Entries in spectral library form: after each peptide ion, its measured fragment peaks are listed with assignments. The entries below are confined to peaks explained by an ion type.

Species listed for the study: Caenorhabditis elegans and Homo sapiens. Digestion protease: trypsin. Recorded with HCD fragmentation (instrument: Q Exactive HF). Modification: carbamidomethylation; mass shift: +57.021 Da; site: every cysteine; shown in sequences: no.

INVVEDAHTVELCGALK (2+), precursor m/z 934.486
- 129.10 (26) <y1-H2O>
- 130.09 (17) <y1-NH3>
- 147.11 (27) <y1>
- 183.11 (10) <int(TV-H2O)>
- 186.12 (7) <int(NV-CO)>
- 200.14 (7) <a2>
- 201.12 (8) <int(TV)>
- 211.11 (8) <b2-NH3>
- 214.12 (9) <int(NV)>
- 228.13 (100) <b2>
- 260.20 (20) <y2>
- 327.20 (52) <b3>
- 388.26 (15) <y4>
- 426.27 (8) <b4>
- 548.28 (15) <y5>
- 661.38 (12) <y6>
- 771.38 (10) <y14^2+>
- 790.42 (15) <y7>
- 820.91 (8) <y15^2+>
- 877.94 (9) <y16^2+>
- 889.49 (14) <y8>
- 990.53 (25) <y9>
- 1127.58 (19) <y10>
- 1190.56 (7) <b11-NH3>
- 1198.61 (9) <y11>
- 1207.59 (8) <b11>
- 1313.65 (14) <y12>
- 1442.70 (18) <y13>
- 1541.75 (9) <y14>
Match confidence: 0.99